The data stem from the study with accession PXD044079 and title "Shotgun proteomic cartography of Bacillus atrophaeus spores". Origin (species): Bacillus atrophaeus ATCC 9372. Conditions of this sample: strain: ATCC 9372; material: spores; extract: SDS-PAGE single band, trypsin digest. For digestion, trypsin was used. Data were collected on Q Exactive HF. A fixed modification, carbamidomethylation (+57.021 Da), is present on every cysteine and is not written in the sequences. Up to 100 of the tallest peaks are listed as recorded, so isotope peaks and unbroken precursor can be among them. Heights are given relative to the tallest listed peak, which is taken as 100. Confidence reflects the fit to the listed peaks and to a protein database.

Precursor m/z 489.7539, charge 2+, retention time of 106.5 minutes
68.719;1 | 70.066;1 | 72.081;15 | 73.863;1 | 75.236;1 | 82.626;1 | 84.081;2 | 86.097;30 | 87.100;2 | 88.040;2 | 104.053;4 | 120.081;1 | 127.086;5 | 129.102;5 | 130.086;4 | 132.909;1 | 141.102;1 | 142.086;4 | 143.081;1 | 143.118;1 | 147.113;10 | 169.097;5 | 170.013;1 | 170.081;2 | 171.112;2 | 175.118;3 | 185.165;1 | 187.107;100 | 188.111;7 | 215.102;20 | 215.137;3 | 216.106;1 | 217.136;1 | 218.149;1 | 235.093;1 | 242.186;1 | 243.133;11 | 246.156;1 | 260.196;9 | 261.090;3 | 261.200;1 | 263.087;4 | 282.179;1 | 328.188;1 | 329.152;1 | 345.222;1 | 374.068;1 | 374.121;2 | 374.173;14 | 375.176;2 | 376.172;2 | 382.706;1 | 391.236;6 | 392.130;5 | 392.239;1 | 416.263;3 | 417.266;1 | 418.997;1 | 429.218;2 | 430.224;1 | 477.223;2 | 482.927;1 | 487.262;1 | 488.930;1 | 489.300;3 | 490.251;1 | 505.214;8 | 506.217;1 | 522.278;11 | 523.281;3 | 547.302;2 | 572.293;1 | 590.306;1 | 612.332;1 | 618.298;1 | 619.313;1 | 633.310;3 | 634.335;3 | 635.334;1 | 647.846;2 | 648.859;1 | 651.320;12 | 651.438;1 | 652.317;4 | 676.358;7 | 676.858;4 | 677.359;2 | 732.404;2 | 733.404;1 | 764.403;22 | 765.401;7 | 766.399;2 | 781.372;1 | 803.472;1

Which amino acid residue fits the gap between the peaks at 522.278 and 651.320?
A gap of 129.042 fits glutamate (E), residue mass 129.043.

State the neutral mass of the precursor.
977.493 Da, the result of (m/z minus 1.00728) times 2.

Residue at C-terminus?
The residue is lysine (K).

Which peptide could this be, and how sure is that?
DVLEMMIK
Match probability: 99%

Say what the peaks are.
72.081 Imm-V, 84.081 Imm-K-NH3, 86.097 Imm-L/I, 87.100 Imm-L/I isotope, 88.040 a1, 104.053 Imm-M, 129.102 y1-H2O, 130.086 y1-NH3, 147.113 y1, 187.107 a2, 188.111 a2 isotope, 215.102 b2, 215.137 LE-CO internal, 216.106 b2 isotope, 235.093 MM-CO internal, 242.186 y2-H2O, 243.133 LE internal, 260.196 y2, 261.090 EM internal, 261.200 y2 isotope, 263.087 MM internal, 328.188 b3, 374.121 EMM-H2O internal, 374.173 LEM internal, 375.176 LEM internal isotope, 376.172 MMI internal, 382.706 y6++, 391.236 y3, 392.130 EMM internal, 392.239 y3 isotope, 505.214 LEMM internal, 506.217 LEMM internal isotope, 522.278 y4, 523.281 y4 isotope, 633.310 y5-H2O, 651.320 y5, 652.317 y5 isotope, 764.403 y6, 765.401 y6 isotope, 766.399 y6 2nd isotope

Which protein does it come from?
2-methylcitrate dehydratase (prpD, A0ABM5LYS3), residues 141 to 148.

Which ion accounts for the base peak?
You are looking at a2 at m/z 187.107, which corresponds to the first 2 residues (DV), charge 1+, minus CO.

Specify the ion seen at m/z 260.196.
Peak at m/z 260.196, assigned y2: the last 2 residues (IK), charge 1+.

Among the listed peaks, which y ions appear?
y1, y2, y3, y4, y5 and y6.